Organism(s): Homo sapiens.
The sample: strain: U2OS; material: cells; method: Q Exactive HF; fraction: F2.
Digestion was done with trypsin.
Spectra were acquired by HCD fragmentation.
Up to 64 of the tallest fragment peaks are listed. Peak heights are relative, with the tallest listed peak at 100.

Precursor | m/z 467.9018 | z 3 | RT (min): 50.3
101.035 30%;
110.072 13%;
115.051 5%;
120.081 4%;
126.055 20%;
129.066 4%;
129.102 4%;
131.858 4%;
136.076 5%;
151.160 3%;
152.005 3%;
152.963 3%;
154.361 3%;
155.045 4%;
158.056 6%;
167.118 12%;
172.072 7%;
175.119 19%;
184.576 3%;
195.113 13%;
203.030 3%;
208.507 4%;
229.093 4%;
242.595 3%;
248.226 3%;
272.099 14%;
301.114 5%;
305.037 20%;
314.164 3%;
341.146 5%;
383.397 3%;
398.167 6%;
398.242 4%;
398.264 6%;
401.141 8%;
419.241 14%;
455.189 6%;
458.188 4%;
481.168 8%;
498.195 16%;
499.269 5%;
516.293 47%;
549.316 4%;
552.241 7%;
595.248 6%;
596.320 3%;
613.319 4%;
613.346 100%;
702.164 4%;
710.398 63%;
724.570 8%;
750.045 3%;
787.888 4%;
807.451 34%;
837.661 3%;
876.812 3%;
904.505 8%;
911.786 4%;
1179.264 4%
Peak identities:
m/z 101.035: b1
m/z 120.081: F immonium
m/z 158.056: b2
m/z 167.118: int(PP-CO)
m/z 172.072: int(GN)
m/z 175.119: y1
m/z 195.113: int(PP)
m/z 272.099: b3
m/z 301.114: int(GNE)
m/z 341.146: int(NEP)
m/z 398.167: int(GNEP)
m/z 401.141: b4
m/z 419.241: y3
m/z 481.168: b5-NH3
m/z 498.195: b5
m/z 499.269: y4-NH3
m/z 516.293: y4
m/z 595.248: b6
m/z 596.320: y5-NH3
m/z 613.346: y5
m/z 710.398: y6
m/z 807.451: y7
m/z 904.505: y8
Likeliest peptide: [Carbamyl]-GGNEPPPPPPPFR, 0.99
Precursor mass error: -0.1 ppm
Explained intensity: 70%
Source protein: Serine/threonine-protein phosphatase 1 regulatory subunit 10 (PPP1R10, Q96QC0)